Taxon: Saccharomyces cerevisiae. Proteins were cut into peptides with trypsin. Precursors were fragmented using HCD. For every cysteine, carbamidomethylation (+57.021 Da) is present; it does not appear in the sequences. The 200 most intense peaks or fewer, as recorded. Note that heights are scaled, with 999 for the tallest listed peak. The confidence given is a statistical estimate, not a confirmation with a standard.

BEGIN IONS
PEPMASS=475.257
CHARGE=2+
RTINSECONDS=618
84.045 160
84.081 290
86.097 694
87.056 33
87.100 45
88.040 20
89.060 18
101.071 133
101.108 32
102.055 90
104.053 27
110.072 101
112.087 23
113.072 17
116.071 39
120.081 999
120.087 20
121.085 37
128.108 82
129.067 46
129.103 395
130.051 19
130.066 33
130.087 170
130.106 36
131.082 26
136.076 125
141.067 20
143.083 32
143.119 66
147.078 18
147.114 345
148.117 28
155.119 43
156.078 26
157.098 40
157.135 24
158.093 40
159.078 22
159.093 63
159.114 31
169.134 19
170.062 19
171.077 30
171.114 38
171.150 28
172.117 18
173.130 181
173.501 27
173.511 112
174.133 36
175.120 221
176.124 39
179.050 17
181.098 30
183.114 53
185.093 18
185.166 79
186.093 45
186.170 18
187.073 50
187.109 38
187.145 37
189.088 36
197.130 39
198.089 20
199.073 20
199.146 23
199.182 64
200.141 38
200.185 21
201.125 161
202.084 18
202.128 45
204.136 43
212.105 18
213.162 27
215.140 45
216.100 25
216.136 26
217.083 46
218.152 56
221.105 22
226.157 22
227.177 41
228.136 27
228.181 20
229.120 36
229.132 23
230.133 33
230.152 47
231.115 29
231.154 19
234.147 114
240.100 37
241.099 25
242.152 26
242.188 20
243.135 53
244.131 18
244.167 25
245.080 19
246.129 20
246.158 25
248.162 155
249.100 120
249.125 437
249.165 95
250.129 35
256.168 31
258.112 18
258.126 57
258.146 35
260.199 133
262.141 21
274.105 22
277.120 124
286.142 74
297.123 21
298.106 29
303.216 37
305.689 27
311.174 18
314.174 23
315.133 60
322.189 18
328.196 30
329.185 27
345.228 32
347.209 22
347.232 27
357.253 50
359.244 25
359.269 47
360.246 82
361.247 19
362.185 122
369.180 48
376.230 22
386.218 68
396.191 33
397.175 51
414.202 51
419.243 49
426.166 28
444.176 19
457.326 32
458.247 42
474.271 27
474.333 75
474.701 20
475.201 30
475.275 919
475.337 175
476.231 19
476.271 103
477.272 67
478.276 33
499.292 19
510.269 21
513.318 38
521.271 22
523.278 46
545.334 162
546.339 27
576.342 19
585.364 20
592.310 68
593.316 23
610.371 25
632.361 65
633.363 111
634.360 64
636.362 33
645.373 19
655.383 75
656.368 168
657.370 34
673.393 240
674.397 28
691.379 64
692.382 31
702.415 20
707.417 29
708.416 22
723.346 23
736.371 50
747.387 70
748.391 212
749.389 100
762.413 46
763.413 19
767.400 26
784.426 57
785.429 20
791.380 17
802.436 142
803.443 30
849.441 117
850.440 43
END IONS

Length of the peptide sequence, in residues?
A total of 8 residues.

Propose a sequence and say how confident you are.
FEQGEVIK
Confidence: 99%

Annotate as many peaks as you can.
84.045 -> immonium E-18, 84.081 -> immonium K-17, 86.097 -> immonium L/I, 87.100 -> immonium L/I+i, 101.071 -> immonium Q, 101.108 -> immonium K, 102.055 -> immonium E, 120.081 -> immonium F, 121.085 -> immonium F+i, 129.103 -> y1-18, 130.087 -> y1-17, 147.114 -> y1, 148.117 -> y1+i, 242.188 -> y2-18, 249.125 -> a2, 250.129 -> a2+i, 260.199 -> y2, 277.120 -> b2, 286.142 -> GEV internal, 297.123 -> EQG-18 internal, 315.133 -> EQG internal, 328.196 -> y6-18(2+), 359.269 -> y3, 414.202 -> QGEV internal, 444.176 -> EQGE internal, 545.334 -> y5, 546.339 -> y5+i, 655.383 -> y6-18, 656.368 -> y6-17, 657.370 -> y6-17+i, 673.393 -> y6, 674.397 -> y6+i, 784.426 -> y7-18, 785.429 -> y7-18+i, 802.436 -> y7, 803.443 -> y7+i

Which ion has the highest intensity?
m/z 120.081 = immonium F; the immonium ion of phenylalanine.

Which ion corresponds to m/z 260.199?
The signal at m/z 260.199 corresponds to y2, namely the last 2 residues (IK), charge 1+.